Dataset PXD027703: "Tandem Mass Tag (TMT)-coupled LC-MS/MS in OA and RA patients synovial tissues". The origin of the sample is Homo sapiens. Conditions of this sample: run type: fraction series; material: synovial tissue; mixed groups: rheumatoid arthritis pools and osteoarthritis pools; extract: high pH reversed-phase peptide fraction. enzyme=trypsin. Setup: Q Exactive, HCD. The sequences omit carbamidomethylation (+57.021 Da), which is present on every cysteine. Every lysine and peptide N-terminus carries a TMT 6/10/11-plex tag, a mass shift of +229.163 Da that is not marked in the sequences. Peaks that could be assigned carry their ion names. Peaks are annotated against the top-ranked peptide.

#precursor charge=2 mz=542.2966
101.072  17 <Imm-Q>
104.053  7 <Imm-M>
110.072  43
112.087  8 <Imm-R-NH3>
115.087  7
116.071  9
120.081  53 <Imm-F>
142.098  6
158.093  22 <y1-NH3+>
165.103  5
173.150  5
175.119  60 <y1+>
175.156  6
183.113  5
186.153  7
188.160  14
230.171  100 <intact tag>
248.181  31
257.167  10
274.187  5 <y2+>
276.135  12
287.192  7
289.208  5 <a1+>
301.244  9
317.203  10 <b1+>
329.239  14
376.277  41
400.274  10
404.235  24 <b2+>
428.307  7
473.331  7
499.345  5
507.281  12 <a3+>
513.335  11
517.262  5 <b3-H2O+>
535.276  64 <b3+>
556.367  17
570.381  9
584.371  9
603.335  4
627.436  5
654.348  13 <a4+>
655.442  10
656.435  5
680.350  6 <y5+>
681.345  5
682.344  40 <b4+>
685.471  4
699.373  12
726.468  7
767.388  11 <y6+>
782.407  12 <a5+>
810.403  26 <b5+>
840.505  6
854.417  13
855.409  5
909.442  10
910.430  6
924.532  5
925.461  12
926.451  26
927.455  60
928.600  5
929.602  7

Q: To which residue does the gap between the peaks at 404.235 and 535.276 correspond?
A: A gap of 131.041 fits methionine (M), residue mass 131.040.

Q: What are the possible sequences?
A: SSMFQVR
Conf.: 0.99
Runners-up: n/a

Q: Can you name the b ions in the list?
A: b1, b2, b3, b4 and b5.

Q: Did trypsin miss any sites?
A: Missed sites: 0.